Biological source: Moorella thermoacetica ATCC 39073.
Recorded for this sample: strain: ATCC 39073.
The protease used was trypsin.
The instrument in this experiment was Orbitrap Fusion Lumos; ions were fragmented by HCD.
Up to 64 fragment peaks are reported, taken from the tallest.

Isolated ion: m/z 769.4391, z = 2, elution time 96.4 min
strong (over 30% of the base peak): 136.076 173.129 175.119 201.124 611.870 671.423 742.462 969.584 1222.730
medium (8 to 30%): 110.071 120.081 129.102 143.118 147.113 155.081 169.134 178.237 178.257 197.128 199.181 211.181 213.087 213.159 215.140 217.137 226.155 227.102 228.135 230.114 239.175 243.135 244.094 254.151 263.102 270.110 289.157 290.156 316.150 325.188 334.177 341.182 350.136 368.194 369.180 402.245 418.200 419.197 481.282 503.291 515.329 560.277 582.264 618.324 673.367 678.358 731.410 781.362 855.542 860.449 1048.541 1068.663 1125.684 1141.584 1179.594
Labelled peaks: 155.081 = internal PG, 173.129 = a2, 175.119 = y1, 201.124 = b2, 213.087 = internal DP, 213.159 = internal VI, 228.135 = internal NL, 254.151 = internal PGV, 270.110 = internal DPG, 289.157 = y2, 316.150 = b3, 368.194 = internal PGVN, 369.180 = internal DPGV, 402.245 = y3, 515.329 = y4, 611.870 = y12^2+, 671.423 = y6, 742.462 = y7, 855.542 = y8, 969.584 = y9, 1068.663 = y10, 1125.684 = y11, 1222.730 = y12
Candidate sequences:
1) SLDPGVNLAGVILNR	99%
PTMs: none
Observed mass: 1536.864 Da